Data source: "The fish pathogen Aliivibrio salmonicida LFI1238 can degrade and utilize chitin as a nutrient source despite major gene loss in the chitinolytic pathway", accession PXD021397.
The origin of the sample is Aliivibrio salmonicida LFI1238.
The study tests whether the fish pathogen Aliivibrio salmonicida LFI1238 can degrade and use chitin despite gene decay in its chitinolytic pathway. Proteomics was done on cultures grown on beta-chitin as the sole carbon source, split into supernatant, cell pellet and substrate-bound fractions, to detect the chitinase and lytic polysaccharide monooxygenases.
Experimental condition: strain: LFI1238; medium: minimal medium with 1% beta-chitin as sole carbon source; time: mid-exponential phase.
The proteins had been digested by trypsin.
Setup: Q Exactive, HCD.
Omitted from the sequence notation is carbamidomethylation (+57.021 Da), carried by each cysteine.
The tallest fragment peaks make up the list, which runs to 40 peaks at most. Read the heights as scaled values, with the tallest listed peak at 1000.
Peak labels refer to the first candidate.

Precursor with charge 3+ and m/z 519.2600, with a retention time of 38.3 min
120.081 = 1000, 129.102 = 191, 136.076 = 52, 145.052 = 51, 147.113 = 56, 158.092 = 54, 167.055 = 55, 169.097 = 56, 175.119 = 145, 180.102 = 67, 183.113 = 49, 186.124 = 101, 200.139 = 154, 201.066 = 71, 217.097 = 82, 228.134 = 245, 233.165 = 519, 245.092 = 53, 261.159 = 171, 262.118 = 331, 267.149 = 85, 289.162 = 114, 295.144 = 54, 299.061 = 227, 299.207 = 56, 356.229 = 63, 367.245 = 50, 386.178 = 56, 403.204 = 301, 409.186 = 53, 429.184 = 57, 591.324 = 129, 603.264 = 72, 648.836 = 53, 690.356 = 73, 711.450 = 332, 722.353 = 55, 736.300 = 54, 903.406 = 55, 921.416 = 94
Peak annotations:
y1 +R 175.119
y3 +GG 289.162
y4 +N 403.204
y6 +DW[Dioxidation] 736.300
y8 +GK 921.416
b2 +LF 261.159
y1-NH3 158.092
y4-NH3 386.178
y8-H2O 903.406
a2 233.165
int(GK) 186.124
int(NI-CO) 200.139
int(NI) 228.134
int(FN) 262.118
int(FF-CO) 267.149
int(FF) 295.144
int(IGK) 299.207
int(FFN) 409.186
immonium F 120.081
First choice: LFFNIGKDW[Dioxidation]NGGR
Probability: 90%
Mods: dioxidation on W9 | Chemical formula: C71H102N20O20 | Calculated mass: 1554.7579 Da | Matched intensity: 66% | Source protein: Extracellular protein (VSAL_II0252, B6EQM9) | Location: 161-173 | Organism: Aliivibrio salmonicida | Neutral mass: 1554.758 Da | Order not fixed by the main ion series: L1-F2, F3-I5, G6-K7, D8-W9